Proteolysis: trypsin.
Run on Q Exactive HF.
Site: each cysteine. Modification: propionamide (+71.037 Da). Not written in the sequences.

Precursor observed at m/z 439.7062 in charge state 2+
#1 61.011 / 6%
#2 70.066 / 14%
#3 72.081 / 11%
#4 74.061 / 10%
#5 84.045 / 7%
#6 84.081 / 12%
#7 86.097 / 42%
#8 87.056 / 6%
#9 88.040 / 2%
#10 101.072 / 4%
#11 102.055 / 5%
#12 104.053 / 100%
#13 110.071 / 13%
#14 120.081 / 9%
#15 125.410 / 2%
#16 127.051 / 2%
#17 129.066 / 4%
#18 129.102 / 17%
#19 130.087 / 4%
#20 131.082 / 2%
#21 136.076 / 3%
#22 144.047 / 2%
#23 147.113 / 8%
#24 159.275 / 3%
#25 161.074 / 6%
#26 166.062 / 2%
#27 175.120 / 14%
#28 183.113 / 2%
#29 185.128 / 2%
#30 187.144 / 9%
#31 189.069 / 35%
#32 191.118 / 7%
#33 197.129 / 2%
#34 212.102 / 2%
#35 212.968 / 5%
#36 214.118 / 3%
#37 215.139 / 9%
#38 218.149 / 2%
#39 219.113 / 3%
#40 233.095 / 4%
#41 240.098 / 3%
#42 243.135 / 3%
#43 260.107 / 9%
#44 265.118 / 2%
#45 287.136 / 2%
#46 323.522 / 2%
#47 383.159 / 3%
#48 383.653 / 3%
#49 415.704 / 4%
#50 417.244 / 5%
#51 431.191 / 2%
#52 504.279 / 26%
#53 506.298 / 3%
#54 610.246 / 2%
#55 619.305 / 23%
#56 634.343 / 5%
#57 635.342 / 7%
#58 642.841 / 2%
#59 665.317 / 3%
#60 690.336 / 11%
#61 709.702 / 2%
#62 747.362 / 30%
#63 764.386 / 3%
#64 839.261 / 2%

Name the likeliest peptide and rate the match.
MGASDIER
Estimated confidence: 95%

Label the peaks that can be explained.
175.120 -> y1, 417.244 -> y3, 619.305 -> y5, 690.336 -> y6, 747.362 -> y7, 189.069 -> b2, 260.107 -> b3, 287.136 -> y2-NH3, 161.074 -> a2, 431.191 -> prec-NH3++, 101.072 -> int. GA-CO, 129.066 -> int. GA, 215.139 -> int. IE-CO, 243.135 -> int. IE, 84.045 -> E-H2O immonium, 86.097 -> L/I immonium, 88.040 -> D immonium, 102.055 -> E immonium, 104.053 -> M immonium

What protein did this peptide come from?
Clp-like ATP-dependent protease binding subunit (Q28076), residues 392 to 399.

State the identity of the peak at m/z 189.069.
The peak at m/z 189.069 comes from b2, that is, the first 2 residues (MG), charge 1+.